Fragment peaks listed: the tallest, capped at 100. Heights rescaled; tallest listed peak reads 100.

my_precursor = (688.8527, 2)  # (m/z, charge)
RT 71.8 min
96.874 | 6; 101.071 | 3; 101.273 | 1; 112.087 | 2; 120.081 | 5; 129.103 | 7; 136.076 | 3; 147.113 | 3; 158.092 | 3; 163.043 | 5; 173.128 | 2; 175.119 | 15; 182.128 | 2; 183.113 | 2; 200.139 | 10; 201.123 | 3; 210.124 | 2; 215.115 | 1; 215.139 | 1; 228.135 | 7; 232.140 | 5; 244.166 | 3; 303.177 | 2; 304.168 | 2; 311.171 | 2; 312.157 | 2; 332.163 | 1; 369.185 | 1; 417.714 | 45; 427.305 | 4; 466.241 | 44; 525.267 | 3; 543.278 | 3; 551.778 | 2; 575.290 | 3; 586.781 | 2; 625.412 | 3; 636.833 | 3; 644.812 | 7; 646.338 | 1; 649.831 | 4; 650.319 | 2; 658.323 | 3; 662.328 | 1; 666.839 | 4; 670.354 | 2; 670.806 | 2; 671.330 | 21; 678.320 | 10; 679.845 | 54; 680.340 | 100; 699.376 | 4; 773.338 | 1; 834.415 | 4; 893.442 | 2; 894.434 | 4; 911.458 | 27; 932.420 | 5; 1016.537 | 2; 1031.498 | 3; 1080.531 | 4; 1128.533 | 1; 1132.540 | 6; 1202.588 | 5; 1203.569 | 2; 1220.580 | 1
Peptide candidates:
1. QVTVDRPDYAGR (confidence 99%)
Mods: none; Elemental formula: C58H93N19O20; Theoretical neutral mass: 1375.6844 Da; Precursor error: +4.7 ppm; Bonds covered: 7 of 11; Neutral mass: 1375.691 Da
Interpreted peaks: 101.071 a1, 112.087 imm R-NH3, 136.076 imm Y, 158.092 y1-NH3, 173.128 internal VT-CO, 175.119 y1, 183.113 internal VT-H2O, 200.139 a2, 201.123 internal VT, 210.124 b2-H2O, 215.115 y2-NH3, 228.135 b2, 232.140 y2, 303.177 y3, 311.171 b3-H2O, 312.157 b3-NH3, 369.185 internal DRP, 417.714 y7(2+), 466.241 y4, 525.267 b5-H2O, 543.278 b5, 575.290 y10(2+), 678.320 y6, 679.845 parent-H2O(2+), 680.340 parent-NH3(2+), 699.376 b6, 834.415 y7, 893.442 b8-H2O, 894.434 b8-NH3, 911.458 b8, 932.420 y8-NH3, 1031.498 y9-NH3, 1128.533 b10-NH3, 1132.540 y10-NH3, 1202.588 b11

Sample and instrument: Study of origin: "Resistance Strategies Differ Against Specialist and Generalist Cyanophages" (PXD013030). Experimental condition: organism: Synechococcus; treatment: cyanophage infection. Protease used: trypsin. Instrument = Q Exactive; fragmentation = HCD.